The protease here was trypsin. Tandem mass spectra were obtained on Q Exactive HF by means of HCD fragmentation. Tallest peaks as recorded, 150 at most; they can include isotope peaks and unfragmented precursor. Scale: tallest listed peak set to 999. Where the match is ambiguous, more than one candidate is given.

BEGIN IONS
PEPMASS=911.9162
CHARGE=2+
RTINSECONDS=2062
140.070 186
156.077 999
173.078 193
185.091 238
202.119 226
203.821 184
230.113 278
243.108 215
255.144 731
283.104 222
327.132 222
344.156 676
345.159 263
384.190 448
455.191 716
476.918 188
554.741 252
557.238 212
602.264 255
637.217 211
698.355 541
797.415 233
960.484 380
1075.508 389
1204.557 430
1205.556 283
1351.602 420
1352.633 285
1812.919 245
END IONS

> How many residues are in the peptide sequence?
15 residues.

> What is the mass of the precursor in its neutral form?
1821.818 Da, from (m/z − 1.00728) × 2.

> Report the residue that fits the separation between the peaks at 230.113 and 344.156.
The peaks are 114.043 apart, matching asparagine (N) with residue mass 114.043.

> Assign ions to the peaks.
y1 = 156.077, y2 = 255.144, y3 = 384.190, y6 = 698.355, y7 = 797.415, y8 = 960.484, y9 = 1075.508, y10 = 1204.557, y11 = 1351.602, b2 = 230.113, b3 = 344.156, b3-NH3 = 327.132, b4-NH3 = 455.191, b5-NH3 = 602.264, a2 = 202.119, NQ internal = 243.108, b3 isotope = 345.159, y10 isotope = 1205.556

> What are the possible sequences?
1. QTNQFEDYVTNVEVH	0.99

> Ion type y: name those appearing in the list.
y1, y2, y3, y6, y7, y8, y9, y10 and y11.

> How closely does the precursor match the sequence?
The error is +0.5 ppm, given a calculated m/z of 911.9158.